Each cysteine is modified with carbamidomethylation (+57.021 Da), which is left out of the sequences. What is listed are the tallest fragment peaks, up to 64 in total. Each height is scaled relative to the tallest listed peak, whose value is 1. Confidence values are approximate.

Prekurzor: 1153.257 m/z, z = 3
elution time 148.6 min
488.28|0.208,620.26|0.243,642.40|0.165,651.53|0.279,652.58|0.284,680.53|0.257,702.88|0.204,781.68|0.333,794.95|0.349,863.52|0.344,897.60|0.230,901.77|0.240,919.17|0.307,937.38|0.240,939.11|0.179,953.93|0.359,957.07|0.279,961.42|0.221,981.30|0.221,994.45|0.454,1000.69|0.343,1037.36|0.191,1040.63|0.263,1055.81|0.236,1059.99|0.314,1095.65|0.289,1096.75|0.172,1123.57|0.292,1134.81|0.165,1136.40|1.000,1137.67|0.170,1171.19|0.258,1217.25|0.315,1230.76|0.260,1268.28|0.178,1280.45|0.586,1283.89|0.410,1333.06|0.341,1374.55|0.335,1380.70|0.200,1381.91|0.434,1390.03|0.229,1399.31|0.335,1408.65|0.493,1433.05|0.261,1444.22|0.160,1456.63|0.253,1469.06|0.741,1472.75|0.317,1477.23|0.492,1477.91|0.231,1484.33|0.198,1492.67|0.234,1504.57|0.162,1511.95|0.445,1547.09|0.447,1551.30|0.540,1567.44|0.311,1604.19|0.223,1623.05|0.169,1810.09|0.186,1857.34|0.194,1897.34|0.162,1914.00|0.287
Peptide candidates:
- GTSIFPTPVVGMVGLIENVNYLNDFEPQVGDK[+8.0142] [20%]
- TAQQMILDLKGKFGELSIDTPFSLFDEANTK [5%]
Different peptides fit this precursor.
Precursor neutral mass: 3456.749 Da
Annotation under the best match:
488.28|0.208 "b5-H2O",620.26|0.243 "unassigned",642.40|0.165 "unassigned",651.53|0.279 "y6",652.58|0.284 "unassigned",680.53|0.257 "unassigned",702.88|0.204 "unassigned",781.68|0.333 "unassigned",794.95|0.349 "unassigned",863.52|0.344 "unassigned",897.60|0.230 "unassigned",901.77|0.240 "unassigned",919.17|0.307 "unassigned",937.38|0.240 "unassigned",939.11|0.179 "unassigned",953.93|0.359 "unassigned",957.07|0.279 "unassigned",961.42|0.221 "unassigned",981.30|0.221 "unassigned",994.45|0.454 "unassigned",1000.69|0.343 "unassigned",1037.36|0.191 "unassigned",1040.63|0.263 "unassigned",1055.81|0.236 "unassigned",1059.99|0.314 "unassigned",1095.65|0.289 "unassigned",1096.75|0.172 "unassigned",1123.57|0.292 "unassigned",1134.81|0.165 "unassigned",1136.40|1.000 "y20++",1137.67|0.170 "unassigned",1171.19|0.258 "unassigned",1217.25|0.315 "unassigned",1230.76|0.260 "unassigned",1268.28|0.178 "unassigned",1280.45|0.586 "unassigned",1283.89|0.410 "unassigned",1333.06|0.341 "unassigned",1374.55|0.335 "unassigned",1380.70|0.200 "unassigned",1381.91|0.434 "unassigned",1390.03|0.229 "unassigned",1399.31|0.335 "unassigned",1408.65|0.493 "unassigned",1433.05|0.261 "unassigned",1444.22|0.160 "unassigned",1456.63|0.253 "b15",1469.06|0.741 "unassigned",1472.75|0.317 "unassigned",1477.23|0.492 "y27++",1477.91|0.231 "unassigned",1484.33|0.198 "unassigned",1492.67|0.234 "unassigned",1504.57|0.162 "unassigned",1511.95|0.445 "unassigned",1547.09|0.447 "unassigned",1551.30|0.540 "unassigned",1567.44|0.311 "unassigned",1604.19|0.223 "unassigned",1623.05|0.169 "unassigned",1810.09|0.186 "unassigned",1857.34|0.194 "unassigned",1897.34|0.162 "unassigned",1914.00|0.287 "unassigned"

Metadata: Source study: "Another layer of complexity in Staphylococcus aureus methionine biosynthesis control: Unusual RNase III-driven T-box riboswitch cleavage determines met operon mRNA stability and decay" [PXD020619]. Source species: Staphylococcus aureus subsp. aureus str. Newman. The enzyme used for digestion was trypsin. Fragmentation by CID. Fragment m/z values are accurate only to about 0.5.